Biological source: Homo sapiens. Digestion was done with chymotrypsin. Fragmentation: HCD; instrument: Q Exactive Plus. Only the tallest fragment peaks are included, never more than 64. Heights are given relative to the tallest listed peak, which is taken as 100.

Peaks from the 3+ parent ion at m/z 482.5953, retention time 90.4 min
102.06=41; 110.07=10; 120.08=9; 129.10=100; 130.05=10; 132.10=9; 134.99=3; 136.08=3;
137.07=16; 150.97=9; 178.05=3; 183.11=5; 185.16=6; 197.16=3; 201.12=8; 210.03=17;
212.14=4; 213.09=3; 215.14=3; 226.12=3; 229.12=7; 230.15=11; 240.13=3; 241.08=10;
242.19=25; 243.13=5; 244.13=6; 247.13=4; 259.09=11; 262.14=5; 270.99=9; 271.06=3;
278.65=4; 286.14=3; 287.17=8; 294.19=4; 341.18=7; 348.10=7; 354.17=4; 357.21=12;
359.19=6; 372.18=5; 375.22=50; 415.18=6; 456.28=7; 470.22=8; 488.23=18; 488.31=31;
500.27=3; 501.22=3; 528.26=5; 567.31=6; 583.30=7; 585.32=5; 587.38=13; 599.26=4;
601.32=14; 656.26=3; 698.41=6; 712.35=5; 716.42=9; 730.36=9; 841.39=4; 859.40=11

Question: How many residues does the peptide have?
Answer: Peptide length = 12 residues.

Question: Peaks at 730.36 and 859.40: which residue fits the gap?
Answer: The spacing comes out at 129.04. That corresponds to glutamate (E), residue mass 129.04.

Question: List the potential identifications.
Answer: TKEELEEVIKDI, firm, 99%

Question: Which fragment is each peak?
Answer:
m/z 375.22: y3
m/z 102.06: imm(E)
m/z 488.31: y4
m/z 488.23: b4
m/z 601.32: b5
m/z 587.38: y5
m/z 357.21: y3-H2O
m/z 859.40: b7
m/z 230.15: b2
m/z 132.10: y1
m/z 730.36: b6
m/z 716.42: y6
m/z 470.22: b4-H2O
m/z 229.12: y2-H2O
m/z 456.28: internal VIKD
m/z 583.30: b5-H2O
m/z 341.18: b3-H2O
m/z 698.41: y6-H2O
m/z 359.19: b3
m/z 712.35: b6-H2O
m/z 372.18: internal EEL
m/z 354.17: internal EEL-H2O
m/z 212.14: b2-H2O
m/z 247.13: y2
m/z 841.39: b7-H2O
m/z 294.19: y5(2+)
m/z 501.22: internal EELE
m/z 500.27: internal KEEL

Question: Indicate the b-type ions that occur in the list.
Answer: b2, b3, b4, b5, b6 and b7.

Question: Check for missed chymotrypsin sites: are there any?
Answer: Uncut after L5; total 1.

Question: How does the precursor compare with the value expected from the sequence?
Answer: The computed m/z is 482.5960; the error is therefore -1.4 ppm.

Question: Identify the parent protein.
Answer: Proteasome subunit alpha type-5 (PSMA5, P28066), residues 230 to 241.